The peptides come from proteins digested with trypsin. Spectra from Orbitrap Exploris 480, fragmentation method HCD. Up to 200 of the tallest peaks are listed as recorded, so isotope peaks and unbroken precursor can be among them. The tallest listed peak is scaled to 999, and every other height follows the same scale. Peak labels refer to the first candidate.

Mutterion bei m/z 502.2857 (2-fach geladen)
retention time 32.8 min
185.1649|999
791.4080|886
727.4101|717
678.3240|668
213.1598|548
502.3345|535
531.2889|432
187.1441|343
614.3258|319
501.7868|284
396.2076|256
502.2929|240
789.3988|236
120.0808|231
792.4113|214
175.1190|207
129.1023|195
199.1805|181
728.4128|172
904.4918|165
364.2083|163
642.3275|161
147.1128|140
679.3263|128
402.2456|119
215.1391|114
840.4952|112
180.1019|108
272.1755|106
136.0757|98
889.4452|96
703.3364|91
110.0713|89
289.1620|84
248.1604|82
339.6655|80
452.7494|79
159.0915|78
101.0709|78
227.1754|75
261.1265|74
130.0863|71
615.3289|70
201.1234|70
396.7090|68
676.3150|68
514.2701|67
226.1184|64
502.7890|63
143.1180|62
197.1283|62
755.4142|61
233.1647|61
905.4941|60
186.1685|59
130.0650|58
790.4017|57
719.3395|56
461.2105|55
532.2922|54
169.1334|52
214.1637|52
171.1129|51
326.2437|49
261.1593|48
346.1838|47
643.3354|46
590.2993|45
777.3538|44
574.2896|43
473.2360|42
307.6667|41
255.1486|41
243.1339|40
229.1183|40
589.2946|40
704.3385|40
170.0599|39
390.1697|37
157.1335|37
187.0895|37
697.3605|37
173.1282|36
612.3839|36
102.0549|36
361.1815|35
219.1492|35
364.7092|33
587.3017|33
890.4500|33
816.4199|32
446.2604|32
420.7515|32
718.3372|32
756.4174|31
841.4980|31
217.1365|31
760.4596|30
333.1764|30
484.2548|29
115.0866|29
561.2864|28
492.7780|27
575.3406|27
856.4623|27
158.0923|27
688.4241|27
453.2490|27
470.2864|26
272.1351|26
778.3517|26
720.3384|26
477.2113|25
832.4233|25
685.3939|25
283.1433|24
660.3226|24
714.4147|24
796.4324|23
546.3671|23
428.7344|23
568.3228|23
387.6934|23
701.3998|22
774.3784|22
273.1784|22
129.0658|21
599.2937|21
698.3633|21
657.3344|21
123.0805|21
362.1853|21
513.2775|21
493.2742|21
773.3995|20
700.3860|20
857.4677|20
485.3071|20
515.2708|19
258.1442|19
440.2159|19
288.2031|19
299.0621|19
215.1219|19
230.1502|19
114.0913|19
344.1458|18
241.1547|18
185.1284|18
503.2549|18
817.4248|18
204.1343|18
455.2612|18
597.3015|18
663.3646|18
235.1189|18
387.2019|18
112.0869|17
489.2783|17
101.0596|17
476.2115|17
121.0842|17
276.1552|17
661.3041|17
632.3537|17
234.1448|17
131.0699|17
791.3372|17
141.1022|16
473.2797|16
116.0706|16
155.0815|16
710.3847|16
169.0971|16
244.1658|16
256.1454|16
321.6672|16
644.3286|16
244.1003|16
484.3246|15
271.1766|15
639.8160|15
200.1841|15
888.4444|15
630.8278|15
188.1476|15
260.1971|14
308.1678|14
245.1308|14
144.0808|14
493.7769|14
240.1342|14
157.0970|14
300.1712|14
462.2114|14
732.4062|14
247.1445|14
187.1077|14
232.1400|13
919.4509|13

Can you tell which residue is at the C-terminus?
Arginine, written R.

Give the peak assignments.
102.0549 is E immonium, 112.0869 is R-NH3 immonium, 158.0923 is y1-NH3, 175.1190 is y1, 185.1649 is a2, 186.1685 is a2 isotope, 199.1805 is LL-CO internal, 200.1841 is LL-CO internal isotope, 213.1598 is b2, 214.1637 is b2 isotope, 215.1391 is EL-CO internal, 227.1754 is LL internal, 243.1339 is EL internal, 261.1265 is LM(ox) internal, 272.1351 is y2-NH3, 289.1620 is y2, 307.6667 is y5-CH4SO++, 308.1678 is y5-CH4SO++ isotope, 326.2437 is b3, 339.6655 is y5++, 364.2083 is y6-CH4SO++, 364.7092 is y6-CH4SO++ isotope, 387.2019 is y6-H2O++, 387.6934 is y6-NH3++, 390.1697 is LM(ox)E internal, 396.2076 is y6++, 396.7090 is y6++ isotope, 402.2456 is y3, 420.7515 is y7-CH4SO++, 452.7494 is y7++, 453.2490 is y7++ isotope, 470.2864 is parent-CH4SO++, 473.2797 is b4, 503.2549 is LLM(ox)E internal, 513.2775 is y4-H2O, 531.2889 is y4, 532.2922 is y4 isotope, 614.3258 is y5-CH4SO, 615.3289 is y5-CH4SO isotope, 661.3041 is y5-NH3, 678.3240 is y5, 679.3263 is y5 isotope, 727.4101 is y6-CH4SO, 728.4128 is y6-CH4SO isotope, 773.3995 is y6-H2O, 774.3784 is y6-NH3, 791.4080 is y6, 792.4113 is y6 isotope, 840.4952 is y7-CH4SO, 841.4980 is y7-CH4SO isotope, 904.4918 is y7, 905.4941 is y7 isotope

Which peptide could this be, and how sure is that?
VLLM(ox)ELNR
Assignment confidence: 0.99
Probable second peptide in the scan: LGLEIDGER (2+), giving 171.1129 is b2, 361.1815 is y3, 476.2115 is y4, 589.2946 is y5, 718.3372 is y6, 888.4444 is y8